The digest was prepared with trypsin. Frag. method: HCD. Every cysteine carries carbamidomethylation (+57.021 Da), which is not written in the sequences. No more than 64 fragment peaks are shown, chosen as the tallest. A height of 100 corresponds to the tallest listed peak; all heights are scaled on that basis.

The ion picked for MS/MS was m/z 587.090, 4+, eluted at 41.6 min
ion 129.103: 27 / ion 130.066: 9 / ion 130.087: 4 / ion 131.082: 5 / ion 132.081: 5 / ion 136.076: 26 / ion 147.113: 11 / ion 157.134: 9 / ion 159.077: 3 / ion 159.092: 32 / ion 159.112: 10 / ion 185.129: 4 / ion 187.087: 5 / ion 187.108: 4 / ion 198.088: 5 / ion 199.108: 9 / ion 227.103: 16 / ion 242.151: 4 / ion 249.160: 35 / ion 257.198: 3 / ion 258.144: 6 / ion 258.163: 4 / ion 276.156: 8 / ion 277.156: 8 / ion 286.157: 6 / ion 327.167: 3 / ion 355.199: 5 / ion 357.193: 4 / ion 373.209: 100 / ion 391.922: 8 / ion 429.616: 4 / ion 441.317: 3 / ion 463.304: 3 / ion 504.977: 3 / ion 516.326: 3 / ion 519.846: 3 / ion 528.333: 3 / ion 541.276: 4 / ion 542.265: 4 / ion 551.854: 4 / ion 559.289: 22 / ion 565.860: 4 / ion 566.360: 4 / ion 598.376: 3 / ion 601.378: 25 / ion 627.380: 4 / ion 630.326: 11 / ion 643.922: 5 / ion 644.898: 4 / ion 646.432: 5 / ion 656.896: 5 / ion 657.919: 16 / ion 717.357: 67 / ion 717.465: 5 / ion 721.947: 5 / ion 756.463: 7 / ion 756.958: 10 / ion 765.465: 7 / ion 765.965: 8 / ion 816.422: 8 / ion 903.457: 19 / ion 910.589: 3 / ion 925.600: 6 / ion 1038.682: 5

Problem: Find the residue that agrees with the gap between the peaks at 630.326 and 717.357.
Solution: Here the gap is 87.031, a match for serine (S) with its residue mass of 87.032.

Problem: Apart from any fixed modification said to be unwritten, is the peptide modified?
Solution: None to report.

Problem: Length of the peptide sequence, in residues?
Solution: The peptide is 20 residues long.

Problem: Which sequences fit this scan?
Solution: YIKKLAKWVAIQSVSAWPEK - 0.99

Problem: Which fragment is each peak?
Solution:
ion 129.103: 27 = y1-H2O / ion 130.066: 9 = ? / ion 130.087: 4 = y1-NH3 / ion 131.082: 5 = internal-SA-CO / ion 132.081: 5 = ? / ion 136.076: 26 = Y immonium / ion 147.113: 11 = y1 / ion 157.134: 9 = internal-LA-CO / ion 159.077: 3 = internal-SA / ion 159.092: 32 = W immonium / ion 159.112: 10 = ? / ion 185.129: 4 = internal-LA / ion 187.087: 5 = ? / ion 187.108: 4 = y3^2 / ion 198.088: 5 = ? / ion 199.108: 9 = internal-PE-CO / ion 227.103: 16 = internal-PE / ion 242.151: 4 = internal-IQ / ion 249.160: 35 = a2 / ion 257.198: 3 = internal-KK / ion 258.144: 6 = y2-H2O / ion 258.163: 4 = internal-WV-CO / ion 276.156: 8 = y2 / ion 277.156: 8 = b2 / ion 286.157: 6 = internal-WV / ion 327.167: 3 = ? / ion 355.199: 5 = y3-H2O / ion 357.193: 4 = internal-WVA / ion 373.209: 100 = y3 / ion 391.922: 8 = ? / ion 429.616: 4 = ? / ion 441.317: 3 = internal-KKLA / ion 463.304: 3 = ? / ion 504.977: 3 = ? / ion 516.326: 3 = b8^2 / ion 519.846: 3 = ? / ion 528.333: 3 = ? / ion 541.276: 4 = y4-H2O / ion 542.265: 4 = y4-NH3 / ion 551.854: 4 = ? / ion 559.289: 22 = y4 / ion 565.860: 4 = b9^2 / ion 566.360: 4 = b9^2 13C / ion 598.376: 3 = ? / ion 601.378: 25 = b10^2 / ion 627.380: 4 = ? / ion 630.326: 11 = y5 / ion 643.922: 5 = ? / ion 644.898: 4 = ? / ion 646.432: 5 = b5 / ion 656.896: 5 = ? / ion 657.919: 16 = b11^2 / ion 717.357: 67 = y6 / ion 717.465: 5 = b6 / ion 721.947: 5 = b12^2 / ion 756.463: 7 = b13-H2O^2 / ion 756.958: 10 = b13-NH3^2 / ion 765.465: 7 = b13^2 / ion 765.965: 8 = b13^2 13C / ion 816.422: 8 = y7 / ion 903.457: 19 = y8 / ion 910.589: 3 = ? / ion 925.600: 6 = ? / ion 1038.682: 5 = ?

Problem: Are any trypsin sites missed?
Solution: 3, located after K3, K4 and K7.

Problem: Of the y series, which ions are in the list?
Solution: y1, y2, y3, y4, y5, y6, y7 and y8.

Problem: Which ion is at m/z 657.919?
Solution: Assignment for m/z 657.919: b11^2, i.e. the first 11 residues (YIKKLAKWVAI), charge 2+.